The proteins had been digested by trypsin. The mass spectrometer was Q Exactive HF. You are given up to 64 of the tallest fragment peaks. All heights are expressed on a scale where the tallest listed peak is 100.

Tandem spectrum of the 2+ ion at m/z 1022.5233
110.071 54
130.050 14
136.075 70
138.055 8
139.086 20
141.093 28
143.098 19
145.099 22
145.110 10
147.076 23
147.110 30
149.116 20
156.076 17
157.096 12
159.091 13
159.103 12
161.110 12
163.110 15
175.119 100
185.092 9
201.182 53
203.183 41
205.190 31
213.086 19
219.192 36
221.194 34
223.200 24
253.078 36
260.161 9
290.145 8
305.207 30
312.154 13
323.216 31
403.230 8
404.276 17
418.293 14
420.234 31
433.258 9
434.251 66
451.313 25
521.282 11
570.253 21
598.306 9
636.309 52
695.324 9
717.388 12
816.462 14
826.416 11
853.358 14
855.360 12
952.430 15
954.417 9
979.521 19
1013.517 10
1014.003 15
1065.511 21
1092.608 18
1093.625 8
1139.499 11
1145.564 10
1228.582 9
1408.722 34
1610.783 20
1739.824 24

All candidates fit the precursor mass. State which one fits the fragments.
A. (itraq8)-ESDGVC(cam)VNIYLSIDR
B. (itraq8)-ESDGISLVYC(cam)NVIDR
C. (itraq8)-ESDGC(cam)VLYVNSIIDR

Option C, (itraq8)-ESDGC(cam)VLYVNSIIDR.

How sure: 99%
What each peak is:
136.075 → imm. Y
175.119 → y(1)
290.145 → y(2)
403.230 → y(3)
434.251 → b(1)
521.282 → b(2)
636.309 → b(3)
717.388 → y(6)
816.462 → y(7)
853.358 → b(5)
952.430 → b(6)
979.521 → y(8)
1013.517 → precursor-H2O(2+)
1014.003 → precursor-NH3(2+)
1065.511 → b(7)
1092.608 → y(9)
1228.582 → b(8)
1408.722 → y(12)
1610.783 → y(14)